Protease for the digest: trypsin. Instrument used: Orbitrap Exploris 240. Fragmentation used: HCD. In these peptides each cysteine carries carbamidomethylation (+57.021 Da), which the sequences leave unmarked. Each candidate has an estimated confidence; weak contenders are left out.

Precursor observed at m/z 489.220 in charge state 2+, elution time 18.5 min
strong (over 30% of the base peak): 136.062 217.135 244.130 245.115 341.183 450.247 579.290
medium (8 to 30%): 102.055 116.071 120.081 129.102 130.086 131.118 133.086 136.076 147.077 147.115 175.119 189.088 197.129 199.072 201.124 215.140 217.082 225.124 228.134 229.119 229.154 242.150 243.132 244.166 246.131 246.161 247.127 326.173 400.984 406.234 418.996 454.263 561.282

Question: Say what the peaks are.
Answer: [(175.12, "y1 +R"), (246.16, "y2 +A"), (450.25, "y4 +GF"), (579.29, "y5 +E"), (561.28, "y5-H2O"), (102.06, "imm(E)"), (120.08, "imm(F)")]

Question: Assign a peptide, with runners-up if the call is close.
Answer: [-17.0265]-QASEEGFAR
Reliability: 99%

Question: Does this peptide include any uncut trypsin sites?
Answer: None were missed.

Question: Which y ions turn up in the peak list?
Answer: y1, y2, y4 and y5.